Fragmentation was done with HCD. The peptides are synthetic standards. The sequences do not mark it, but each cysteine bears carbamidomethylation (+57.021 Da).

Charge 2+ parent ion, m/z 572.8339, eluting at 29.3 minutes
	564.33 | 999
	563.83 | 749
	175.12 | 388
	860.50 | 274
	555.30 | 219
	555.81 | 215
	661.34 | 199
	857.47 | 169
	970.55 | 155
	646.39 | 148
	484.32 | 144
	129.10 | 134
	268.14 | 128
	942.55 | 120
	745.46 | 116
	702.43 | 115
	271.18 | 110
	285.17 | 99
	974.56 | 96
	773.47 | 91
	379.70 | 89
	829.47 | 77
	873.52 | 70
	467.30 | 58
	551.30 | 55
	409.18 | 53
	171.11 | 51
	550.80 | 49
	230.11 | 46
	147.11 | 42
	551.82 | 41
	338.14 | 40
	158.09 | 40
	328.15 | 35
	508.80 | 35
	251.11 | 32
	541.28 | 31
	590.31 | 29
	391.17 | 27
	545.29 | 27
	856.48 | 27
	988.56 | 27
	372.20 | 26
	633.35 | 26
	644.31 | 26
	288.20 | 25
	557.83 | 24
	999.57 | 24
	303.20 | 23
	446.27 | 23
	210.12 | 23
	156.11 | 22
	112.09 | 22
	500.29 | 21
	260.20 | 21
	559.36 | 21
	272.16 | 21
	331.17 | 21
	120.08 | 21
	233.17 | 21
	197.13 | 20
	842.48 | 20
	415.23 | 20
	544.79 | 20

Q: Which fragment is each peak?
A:
112.09 immonium R-NH3
120.08 immonium F
158.09 y1-NH3
175.12 y1
197.13 int. PV
268.14 b2-NH3
271.18 y2-NH3
285.17 b2
288.20 y2
331.17 b6^2
372.20 b3
379.70 b7^2
415.23 int. FAPV
467.30 y4-NH3
484.32 y4
500.29 y9-NH3^2
508.80 y9^2
563.83 p-H2O^2
564.33 p-NH3^2
590.31 b5
633.35 a6
644.31 b6-NH3
661.34 b6
702.43 y6
773.47 y7
829.47 a8
842.48 y8-H2O
857.47 b8
860.50 y8
942.55 a9
970.55 b9
999.57 y9-NH3

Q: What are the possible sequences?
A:
#1 QRSAFAPVLR, secure, 99%

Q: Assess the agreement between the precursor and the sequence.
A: The deviation from the calculated m/z of 572.8329 is +1.7 ppm.

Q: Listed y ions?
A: y1, y2, y4, y6, y7, y8 and y9.

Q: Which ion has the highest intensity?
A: m/z 564.33 is assigned as p-NH3^2, that is, the whole peptide after loss of ammonia.